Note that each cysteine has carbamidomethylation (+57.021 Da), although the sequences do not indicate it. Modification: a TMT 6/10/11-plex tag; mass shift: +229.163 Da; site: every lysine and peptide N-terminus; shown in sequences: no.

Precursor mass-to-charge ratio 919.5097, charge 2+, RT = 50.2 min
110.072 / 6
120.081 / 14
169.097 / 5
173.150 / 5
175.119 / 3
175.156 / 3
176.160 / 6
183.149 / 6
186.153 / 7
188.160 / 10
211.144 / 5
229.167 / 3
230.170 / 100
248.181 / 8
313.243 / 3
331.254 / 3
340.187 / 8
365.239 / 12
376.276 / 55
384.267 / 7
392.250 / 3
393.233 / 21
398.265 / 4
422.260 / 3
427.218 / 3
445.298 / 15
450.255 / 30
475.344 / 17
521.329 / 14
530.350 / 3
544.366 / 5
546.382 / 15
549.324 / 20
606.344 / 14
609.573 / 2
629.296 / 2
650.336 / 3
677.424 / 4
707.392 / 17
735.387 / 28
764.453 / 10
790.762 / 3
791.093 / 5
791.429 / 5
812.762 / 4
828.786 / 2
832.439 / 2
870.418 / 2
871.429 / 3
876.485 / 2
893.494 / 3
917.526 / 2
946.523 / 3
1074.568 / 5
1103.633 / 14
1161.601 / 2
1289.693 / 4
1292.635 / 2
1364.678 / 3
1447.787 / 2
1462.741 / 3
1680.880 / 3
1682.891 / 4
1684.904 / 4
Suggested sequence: YGVGEPLESMAVK
Certainty: very high, 99%
Mods: only the fixed ones
Molecular formula: C77[13C]8H138N16[15N]2O24S
Calculated monoisotopic mass: 1837.0061 Da
Precursor mass error: -0.7 ppm
Matched intensity: 72%
Bond coverage: 12 of 12
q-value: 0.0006
Measured neutral mass: 1837.005 Da
Residues the ladder does not order: none
Explained peaks: 376.276 y1 | 475.344 y2 | 546.382 y3 | 677.424 y4 | 764.453 y5 | 893.494 y6 | 1103.633 y8 | 1289.693 y10 | 393.233 b1 | 450.255 b2 | 549.324 b3 | 606.344 b4 | 735.387 b5 | 832.439 b6 | 1074.568 b8 | 1161.601 b9 | 1292.635 b10 | 1462.741 b12 | 365.239 a1 | 422.260 a2 | 521.329 a3 | 707.392 a5 | 183.149 int PL-CO | 211.144 int PL | 340.187 int EPL | 427.218 int PLES | 629.296 int PLESMA | 230.170 whole tag

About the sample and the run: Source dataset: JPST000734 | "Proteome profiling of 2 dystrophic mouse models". The sample was taken from Mus musculus. Sample details: strain: C57BL/6 background; material: tibialis anterior muscle; health: mixed: healthy and Duchenne muscular dystrophy models; multiplexed genotypes: wild type, mdx, mdx52 (3 mice each); fraction: IEF fraction 53. Digestion was done with trypsin. Run on Q Exactive, fragmented with HCD.